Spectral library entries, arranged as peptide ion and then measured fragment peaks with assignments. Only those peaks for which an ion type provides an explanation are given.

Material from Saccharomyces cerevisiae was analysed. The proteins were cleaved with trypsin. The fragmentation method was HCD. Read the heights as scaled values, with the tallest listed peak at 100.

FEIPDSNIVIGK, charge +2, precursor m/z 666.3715
102.056   13 imm. E
120.081   60 imm. F
129.103   37 y1-H2O+
130.087   11 y1-NH3+
147.114   21 y1+
204.136   13 y2+
215.140   22 int. EI-CO
225.125   6 int. EI-H2O
243.136   10 int. EI
249.125   56 a2+
277.119   100 b2+
317.221   7 y3+
414.165   10 int. PDSN
416.290   8 y4+
471.768   28 y9++
528.321   5 y10++
626.316   22 int. PDSNIV
730.456   9 y7+
845.477   8 y8+
942.534   59 y9+
1055.623   7 y10+
Certainty: probable, 90%

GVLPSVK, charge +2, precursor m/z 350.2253
129.103   100 a2+
130.087   5 y1-NH3+
147.113   15 y1+
157.098   24 b2+
215.637   5 y4++
246.183   12 y2+
266.151   11 int. PSV-H2O
270.183   2 b3+
272.180   3 y5++
280.167   4 int. LPS-H2O
284.163   7 int. PSV
298.177   5 int. LPS
315.204   7 y3-H2O+
333.215   11 y3+
397.248   2 int. VLPS
412.258   7 y4-H2O+
430.268   53 y4+
525.343   6 y5-H2O+
543.353   30 y5+
Certainty: confident, 99%